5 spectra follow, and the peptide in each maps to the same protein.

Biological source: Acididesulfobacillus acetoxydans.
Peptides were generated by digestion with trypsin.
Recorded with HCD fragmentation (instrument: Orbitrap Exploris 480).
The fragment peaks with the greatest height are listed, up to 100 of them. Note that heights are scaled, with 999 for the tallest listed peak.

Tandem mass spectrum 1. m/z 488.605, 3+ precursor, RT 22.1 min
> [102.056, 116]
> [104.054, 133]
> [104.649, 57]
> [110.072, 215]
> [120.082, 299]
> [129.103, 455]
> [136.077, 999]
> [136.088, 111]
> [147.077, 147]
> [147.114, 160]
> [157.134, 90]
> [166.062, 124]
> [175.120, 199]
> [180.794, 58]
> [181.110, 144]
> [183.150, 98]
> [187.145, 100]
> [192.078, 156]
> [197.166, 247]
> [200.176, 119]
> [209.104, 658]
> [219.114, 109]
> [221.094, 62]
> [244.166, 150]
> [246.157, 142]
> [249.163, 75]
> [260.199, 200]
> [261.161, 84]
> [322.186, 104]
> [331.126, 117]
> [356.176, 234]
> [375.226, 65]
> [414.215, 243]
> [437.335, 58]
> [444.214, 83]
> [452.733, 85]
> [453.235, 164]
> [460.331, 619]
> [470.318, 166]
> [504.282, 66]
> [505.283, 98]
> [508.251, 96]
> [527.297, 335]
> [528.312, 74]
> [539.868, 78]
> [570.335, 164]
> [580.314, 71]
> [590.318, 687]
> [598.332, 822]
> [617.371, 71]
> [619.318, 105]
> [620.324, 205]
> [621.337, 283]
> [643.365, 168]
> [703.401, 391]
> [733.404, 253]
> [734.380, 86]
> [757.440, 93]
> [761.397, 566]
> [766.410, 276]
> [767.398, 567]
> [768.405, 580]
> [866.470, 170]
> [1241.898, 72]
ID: RQELAYLSQDLK (prob. 0.99)
Assigned peaks:
mz,ion
136.077,imm Y
598.332,b5
590.318,y5
761.397,b6
129.103,y1-H2O
703.401,y6
527.297,b4
733.404,a6
414.215,b3
260.199,y2
866.470,y7
147.114,y1
331.126,int SQD
102.056,imm E
444.214,int LSQD
375.226,y3

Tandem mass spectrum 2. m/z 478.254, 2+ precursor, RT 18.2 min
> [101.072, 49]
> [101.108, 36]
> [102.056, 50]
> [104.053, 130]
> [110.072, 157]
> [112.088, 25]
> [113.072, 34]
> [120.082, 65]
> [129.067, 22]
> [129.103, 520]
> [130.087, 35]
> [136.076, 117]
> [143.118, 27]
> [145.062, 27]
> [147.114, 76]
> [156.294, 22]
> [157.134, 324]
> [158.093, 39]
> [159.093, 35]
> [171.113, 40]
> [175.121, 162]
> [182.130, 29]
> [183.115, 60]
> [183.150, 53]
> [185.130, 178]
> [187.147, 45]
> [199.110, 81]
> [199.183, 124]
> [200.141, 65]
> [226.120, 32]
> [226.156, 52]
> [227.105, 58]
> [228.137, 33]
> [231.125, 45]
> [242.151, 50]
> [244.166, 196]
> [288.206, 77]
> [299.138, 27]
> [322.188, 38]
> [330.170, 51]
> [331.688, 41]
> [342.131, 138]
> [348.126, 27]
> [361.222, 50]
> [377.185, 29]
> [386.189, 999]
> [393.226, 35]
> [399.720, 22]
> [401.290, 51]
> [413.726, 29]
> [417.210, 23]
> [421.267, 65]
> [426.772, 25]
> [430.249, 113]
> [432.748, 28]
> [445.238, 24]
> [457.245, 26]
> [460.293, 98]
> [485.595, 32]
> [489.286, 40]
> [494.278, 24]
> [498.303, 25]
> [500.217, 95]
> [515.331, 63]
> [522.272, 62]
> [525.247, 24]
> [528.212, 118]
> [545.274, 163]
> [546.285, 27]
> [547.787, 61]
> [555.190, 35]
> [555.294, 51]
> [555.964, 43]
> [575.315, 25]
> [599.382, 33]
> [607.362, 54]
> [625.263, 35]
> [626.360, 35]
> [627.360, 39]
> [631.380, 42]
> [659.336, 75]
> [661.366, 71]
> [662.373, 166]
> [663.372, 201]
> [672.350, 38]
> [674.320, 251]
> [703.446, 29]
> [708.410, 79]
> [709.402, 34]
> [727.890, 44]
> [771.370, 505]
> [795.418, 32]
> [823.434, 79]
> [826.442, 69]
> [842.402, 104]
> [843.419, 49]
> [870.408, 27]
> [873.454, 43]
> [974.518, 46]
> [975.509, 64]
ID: IAPEDWPK (prob. 0.90)
Assigned peaks:
mz,ion
386.189,y6++
129.103,y1-H2O
771.370,y6
157.134,a2
674.320,y5
244.166,y2
185.130,b2
545.274,y4
342.131,int PED
528.212,int PEDW
430.249,y3
842.402,y7
147.114,y1
226.156,y2-H2O
102.056,imm E
101.108,imm K
130.087,y1-NH3
625.263,int PEDWP
159.093,imm W
377.185,y6-H2O++

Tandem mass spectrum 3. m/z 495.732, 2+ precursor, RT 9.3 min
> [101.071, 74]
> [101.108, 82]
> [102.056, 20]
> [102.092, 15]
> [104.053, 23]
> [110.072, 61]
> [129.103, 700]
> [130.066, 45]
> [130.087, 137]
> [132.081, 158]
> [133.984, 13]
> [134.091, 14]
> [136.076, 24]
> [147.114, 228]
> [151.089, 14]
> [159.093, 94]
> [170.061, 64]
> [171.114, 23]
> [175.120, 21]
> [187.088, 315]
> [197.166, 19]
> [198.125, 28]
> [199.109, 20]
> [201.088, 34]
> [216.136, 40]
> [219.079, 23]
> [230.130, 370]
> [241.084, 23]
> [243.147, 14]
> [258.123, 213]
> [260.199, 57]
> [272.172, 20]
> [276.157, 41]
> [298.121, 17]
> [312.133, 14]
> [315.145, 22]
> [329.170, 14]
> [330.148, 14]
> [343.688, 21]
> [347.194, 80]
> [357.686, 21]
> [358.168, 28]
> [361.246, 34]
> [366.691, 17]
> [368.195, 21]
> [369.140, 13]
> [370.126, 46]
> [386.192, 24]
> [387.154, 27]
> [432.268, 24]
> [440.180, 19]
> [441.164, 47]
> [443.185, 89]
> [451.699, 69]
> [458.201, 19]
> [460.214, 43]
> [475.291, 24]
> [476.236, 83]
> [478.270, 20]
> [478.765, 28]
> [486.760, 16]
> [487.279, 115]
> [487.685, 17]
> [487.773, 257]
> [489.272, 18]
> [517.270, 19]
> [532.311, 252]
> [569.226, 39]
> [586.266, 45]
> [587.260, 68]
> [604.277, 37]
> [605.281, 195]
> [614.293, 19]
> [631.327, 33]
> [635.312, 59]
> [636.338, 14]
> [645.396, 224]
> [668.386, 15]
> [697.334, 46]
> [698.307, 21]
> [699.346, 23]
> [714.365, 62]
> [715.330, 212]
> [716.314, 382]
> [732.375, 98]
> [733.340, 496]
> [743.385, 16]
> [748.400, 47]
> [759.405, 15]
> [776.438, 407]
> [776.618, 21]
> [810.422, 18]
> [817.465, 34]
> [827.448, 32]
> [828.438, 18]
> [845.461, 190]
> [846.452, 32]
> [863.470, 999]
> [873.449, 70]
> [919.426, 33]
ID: AWQEEAEK (prob. 0.99)
Assigned peaks:
mz,ion
129.103,y1-H2O
733.340,y6
716.314,y6-NH3
230.130,a2
147.114,y1
258.123,b2
715.330,y6-H2O
605.281,y5
130.087,y1-NH3
159.093,imm W
476.236,y4
101.108,imm K
347.194,y3
101.071,imm Q
451.699,y7-NH3++
460.214,y7++
276.157,y2
919.426,y7
358.168,y6-H2O++
387.154,int QEE
102.056,imm E
369.140,int QEE-H2O
Looks chimeric with: KSMIGNTLK [z=2] - b2 216.136, y2 260.199, y3 361.246, y4 475.291, y5 532.311, b6 631.327, y6 645.396, b7 732.375, y7 776.438, b8 845.461, y8 863.470

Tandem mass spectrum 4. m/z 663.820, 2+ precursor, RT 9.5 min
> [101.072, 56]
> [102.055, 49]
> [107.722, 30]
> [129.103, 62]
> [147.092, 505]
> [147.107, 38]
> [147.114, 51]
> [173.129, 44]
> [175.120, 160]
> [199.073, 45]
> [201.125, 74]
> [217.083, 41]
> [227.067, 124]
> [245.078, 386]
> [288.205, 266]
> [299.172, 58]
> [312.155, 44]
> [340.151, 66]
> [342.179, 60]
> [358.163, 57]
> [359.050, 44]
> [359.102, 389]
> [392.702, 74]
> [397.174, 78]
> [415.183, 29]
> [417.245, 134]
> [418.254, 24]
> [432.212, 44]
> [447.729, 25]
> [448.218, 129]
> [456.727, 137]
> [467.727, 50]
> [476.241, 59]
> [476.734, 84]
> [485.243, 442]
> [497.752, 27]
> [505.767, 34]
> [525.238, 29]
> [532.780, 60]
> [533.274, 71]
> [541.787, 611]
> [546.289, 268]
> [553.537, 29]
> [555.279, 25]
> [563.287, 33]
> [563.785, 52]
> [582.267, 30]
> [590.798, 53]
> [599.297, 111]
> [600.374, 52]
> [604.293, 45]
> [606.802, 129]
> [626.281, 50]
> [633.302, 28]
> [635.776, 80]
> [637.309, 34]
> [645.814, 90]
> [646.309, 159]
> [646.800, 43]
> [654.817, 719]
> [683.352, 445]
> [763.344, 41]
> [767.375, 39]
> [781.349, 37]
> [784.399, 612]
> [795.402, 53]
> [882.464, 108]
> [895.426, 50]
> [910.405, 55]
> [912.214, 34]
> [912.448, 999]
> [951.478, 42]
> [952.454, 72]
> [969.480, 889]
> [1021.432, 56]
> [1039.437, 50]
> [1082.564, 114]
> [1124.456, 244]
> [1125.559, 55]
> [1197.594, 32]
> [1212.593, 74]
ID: EDIGQTHEELR (prob. 0.99)
Assigned peaks:
mz,ion
912.448,y7
969.480,y8
654.817,prec-H2O++
784.399,y6
541.787,y9++
683.352,y5
485.243,y8++
245.078,b2
546.289,y4
288.205,y2
175.120,y1
456.727,y7++
417.245,y3
448.218,y7-NH3++
227.067,b2-H2O
1082.564,y9
599.297,y10++
476.734,y8-NH3++
397.174,b4-H2O
392.702,y6++
952.454,y8-NH3
533.274,y9-NH3++
340.151,b3-H2O
532.780,y9-H2O++
342.179,y5++
476.241,y8-H2O++
299.172,int IGQ
358.163,b3
101.072,imm Q
1021.432,b9-H2O
910.405,b8
895.426,y7-NH3
626.281,b6-H2O
1039.437,b9
102.055,a1
951.478,y8-H2O
763.344,b7-H2O
217.083,a2
767.375,y6-NH3
781.349,b7
1197.594,y10
525.238,b5-H2O
415.183,b4
447.729,y7-H2O++

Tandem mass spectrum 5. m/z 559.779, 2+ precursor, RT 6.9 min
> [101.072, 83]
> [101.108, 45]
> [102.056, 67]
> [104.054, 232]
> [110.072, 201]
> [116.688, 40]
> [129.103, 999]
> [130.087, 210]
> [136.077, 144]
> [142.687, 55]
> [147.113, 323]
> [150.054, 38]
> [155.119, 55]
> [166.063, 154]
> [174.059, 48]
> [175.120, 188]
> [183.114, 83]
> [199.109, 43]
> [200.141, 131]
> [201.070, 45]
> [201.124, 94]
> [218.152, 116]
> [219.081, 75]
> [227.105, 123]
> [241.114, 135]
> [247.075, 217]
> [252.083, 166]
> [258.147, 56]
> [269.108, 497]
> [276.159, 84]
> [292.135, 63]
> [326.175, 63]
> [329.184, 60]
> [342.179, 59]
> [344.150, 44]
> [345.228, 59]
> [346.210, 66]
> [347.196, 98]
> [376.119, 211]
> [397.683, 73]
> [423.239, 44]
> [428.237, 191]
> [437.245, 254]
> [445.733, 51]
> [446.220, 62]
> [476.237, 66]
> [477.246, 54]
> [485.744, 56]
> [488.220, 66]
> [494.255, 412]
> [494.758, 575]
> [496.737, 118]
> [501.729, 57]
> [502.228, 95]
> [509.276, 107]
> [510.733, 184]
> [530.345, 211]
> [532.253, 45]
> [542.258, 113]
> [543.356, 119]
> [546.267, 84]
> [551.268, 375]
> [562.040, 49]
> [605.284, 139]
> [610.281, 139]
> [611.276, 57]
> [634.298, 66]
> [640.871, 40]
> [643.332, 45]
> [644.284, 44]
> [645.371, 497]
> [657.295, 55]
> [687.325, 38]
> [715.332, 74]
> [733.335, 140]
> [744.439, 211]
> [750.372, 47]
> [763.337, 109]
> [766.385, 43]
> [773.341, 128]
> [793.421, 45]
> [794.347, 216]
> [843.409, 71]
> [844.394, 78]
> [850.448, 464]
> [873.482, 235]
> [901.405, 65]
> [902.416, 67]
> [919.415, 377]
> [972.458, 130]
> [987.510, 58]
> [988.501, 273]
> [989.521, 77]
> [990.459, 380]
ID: KAWQEEAEK (prob. 0.99)
Assigned peaks:
mz,ion
129.103,y1-H2O
990.459,y8
919.415,y7
551.268,prec-NH3++
147.113,y1
130.087,y1-NH3
733.335,y6
605.284,y5
200.141,b2
972.458,b8
347.196,y3
276.159,y2
101.072,imm Q
183.114,b2-NH3
715.332,y6-H2O
843.409,b7
902.416,y7-H2O M+1
102.056,imm E
476.237,y4
901.405,y7-H2O
329.184,y3-H2O
258.147,y2-H2O
101.108,a1
643.332,b5
Looks chimeric with: MHGGNIYQAK [z=2] - y2 218.152, b2 269.108, y3 346.210, y4 509.276, b6 610.281, y8 850.448, y9 987.510

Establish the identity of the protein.
VWA containing CoxE protein (DEACI_0221, A0A8S0W9V6).

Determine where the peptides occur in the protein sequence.
KAWQEEAEK (81-89), AWQEEAEK (82-89), EDIGQTHEELR (96-106), RQELAYLSQDLK (198-209), IAPEDWPK (211-218).

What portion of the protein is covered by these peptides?
Covered: 40 of 445 residues = 9%.